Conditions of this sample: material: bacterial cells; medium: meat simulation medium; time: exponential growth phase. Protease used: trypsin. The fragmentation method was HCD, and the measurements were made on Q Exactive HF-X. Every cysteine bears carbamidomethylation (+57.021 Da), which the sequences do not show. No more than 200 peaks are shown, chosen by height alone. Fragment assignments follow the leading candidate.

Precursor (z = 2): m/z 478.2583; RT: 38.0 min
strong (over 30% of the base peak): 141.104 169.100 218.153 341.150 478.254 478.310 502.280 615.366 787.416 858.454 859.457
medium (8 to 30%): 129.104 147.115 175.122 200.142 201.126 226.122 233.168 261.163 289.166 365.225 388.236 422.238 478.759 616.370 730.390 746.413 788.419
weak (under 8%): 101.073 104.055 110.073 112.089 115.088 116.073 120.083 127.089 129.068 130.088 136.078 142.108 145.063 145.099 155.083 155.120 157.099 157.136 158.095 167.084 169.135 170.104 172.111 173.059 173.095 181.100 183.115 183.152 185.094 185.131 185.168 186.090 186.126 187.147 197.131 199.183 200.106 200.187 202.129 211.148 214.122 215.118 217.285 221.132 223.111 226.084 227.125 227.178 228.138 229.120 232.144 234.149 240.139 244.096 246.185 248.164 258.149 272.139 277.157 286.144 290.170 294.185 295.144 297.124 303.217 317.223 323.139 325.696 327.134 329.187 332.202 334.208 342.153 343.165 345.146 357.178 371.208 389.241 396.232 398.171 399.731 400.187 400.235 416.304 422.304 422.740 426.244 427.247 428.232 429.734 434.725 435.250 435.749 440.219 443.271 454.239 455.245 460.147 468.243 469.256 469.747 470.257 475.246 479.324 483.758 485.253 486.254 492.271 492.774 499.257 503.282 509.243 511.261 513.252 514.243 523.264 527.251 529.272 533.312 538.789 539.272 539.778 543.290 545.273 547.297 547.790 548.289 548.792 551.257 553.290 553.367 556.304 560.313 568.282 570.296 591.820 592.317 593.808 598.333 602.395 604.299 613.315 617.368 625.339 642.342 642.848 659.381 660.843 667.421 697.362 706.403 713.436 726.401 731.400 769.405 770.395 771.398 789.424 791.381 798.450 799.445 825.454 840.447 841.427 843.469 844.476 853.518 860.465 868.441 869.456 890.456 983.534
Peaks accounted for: y1 = 175.122, y2 = 232.144, y3 = 289.166, y4 = 388.236, y5 = 502.280, y6 = 615.366, y7 = 730.390, y8 = 787.416, y9 = 858.454, y9^2 = 429.734, b2 = 169.100, b3 = 226.122, b4 = 341.150, b5 = 454.239, b6 = 568.282, y1-NH3 = 158.095, y2-NH3 = 215.118, y3-NH3 = 272.139, y4-NH3 = 371.208, y5-NH3 = 485.253, y6-NH3 = 598.333, y8-H2O = 769.405, y8-NH3 = 770.395, y9-H2O = 840.447, y9-NH3 = 841.427, b4-H2O = 323.139, b6-NH3 = 551.257, a2 = 141.104, a5 = 426.244, precursor-H2O^2 = 469.256, precursor-NH3^2 = 469.747, internal AG-CO = 101.073, internal AG = 129.068, internal VG-CO = 129.104, internal GD-CO = 145.063, internal VG = 157.099, internal GD = 173.059, internal NV-CO = 186.126, internal IN-CO = 200.142, internal DI-CO = 201.126, internal NV = 214.122, internal IN = 228.138, internal DI = 229.120, internal AGD = 244.096, internal GDI = 286.144, internal DIN = 343.165, internal GDIN = 400.187, immonium R-NH3 = 112.089, a2 13C = 142.108, b2 13C = 170.104, internal DI-CO 13C = 202.129, b3 13C = 227.125, y3 13C = 290.170, b4 13C = 342.153, y4 13C = 389.241, a5 13C = 427.247, b5 13C = 455.245, y5-NH3 13C = 486.254, y5 13C = 503.282, y6 13C = 616.370, y6 13C2 = 617.368, y8-NH3 13C = 771.398, y8 13C = 788.419, y8 13C2 = 789.424, y9 13C = 859.457, y9 13C2 = 860.465
Top candidate: PAGDINVGGR
Assignment confidence: confident, 99%
Elemental formula: C39H66N14O14
Calculated mass: 954.4883 Da
Share of listed intensity explained: 63%
Cleavages seen: 9 of 9
Source protein: Glutamate dehydrogenase (gdhA, A0A1D2LUZ6)
Residues: 168-177
Protein's organism: Brochothrix thermosphacta
Termini: one end was not made by the enzyme
Order not shown by the fragments: none